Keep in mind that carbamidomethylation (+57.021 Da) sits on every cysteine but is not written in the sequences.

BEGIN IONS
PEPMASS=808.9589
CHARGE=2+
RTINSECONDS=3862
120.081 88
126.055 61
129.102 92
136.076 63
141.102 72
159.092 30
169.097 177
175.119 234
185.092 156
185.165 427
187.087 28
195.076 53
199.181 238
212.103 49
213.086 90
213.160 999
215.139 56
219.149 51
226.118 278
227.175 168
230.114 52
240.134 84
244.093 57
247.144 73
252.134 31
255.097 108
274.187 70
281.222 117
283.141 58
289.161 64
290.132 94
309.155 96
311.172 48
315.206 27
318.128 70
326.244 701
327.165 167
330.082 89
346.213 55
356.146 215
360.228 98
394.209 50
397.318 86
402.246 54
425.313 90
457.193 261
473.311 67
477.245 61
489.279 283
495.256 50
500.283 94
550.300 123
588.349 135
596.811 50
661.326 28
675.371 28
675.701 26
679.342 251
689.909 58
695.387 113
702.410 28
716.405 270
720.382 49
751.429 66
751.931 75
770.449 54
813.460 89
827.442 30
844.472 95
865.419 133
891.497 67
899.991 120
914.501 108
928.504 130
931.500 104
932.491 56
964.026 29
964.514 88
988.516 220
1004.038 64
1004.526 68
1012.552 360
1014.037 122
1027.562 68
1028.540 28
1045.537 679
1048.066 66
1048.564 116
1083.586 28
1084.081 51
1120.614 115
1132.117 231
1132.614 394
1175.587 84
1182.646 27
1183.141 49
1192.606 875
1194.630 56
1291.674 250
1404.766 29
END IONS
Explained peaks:
- 120.081: Imm-F
- 175.119: y1+
- 185.165: a2+
- 199.181: int LL-CO
- 213.160: b2+
- 219.149: int VF-CO
- 227.175: int LL
- 247.144: int VF
- 289.161: y2+
- 326.244: b3+
- 360.228: int LVF
- 397.318: a4+
- 402.246: y3+
- 425.313: b4+
- 473.311: int LLVF
- 489.279: y4+
- 588.349: y5+
- 596.811: y12++
- 716.405: y7+
- 827.442: y8-NH3+
- 844.472: y8+
- 931.500: y9+
- 932.491: y9+ isotope
- 988.516: y10+
- 1012.552: b11-NH3+
- 1045.537: y11+
- 1175.587: y12-NH3+
- 1192.606: y12+
- 1291.674: y13+
- 1404.766: y14+
First choice: VLLVFGGSQGAVSLNR (almost certain)
Precursor error: -0.8 ppm; Share of listed intensity explained: 52%; Bonds covered: 13 of 15; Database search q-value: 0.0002; Taxon: Mycobacterium tuberculosis; Order not fixed by the main ion series: V1-L2, G10-A11

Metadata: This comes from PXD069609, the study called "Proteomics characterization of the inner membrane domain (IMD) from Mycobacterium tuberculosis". Sample organism: Mycobacterium tuberculosis TBR27. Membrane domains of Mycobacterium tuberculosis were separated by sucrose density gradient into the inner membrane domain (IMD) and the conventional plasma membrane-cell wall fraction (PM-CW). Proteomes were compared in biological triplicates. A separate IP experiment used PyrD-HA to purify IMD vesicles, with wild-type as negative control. Sample conditions: material: inner membrane domain fraction; medium: Middlebrook 7H9 with OADC. The proteins underwent trypsin digestion. Data acquired on Q Exactive.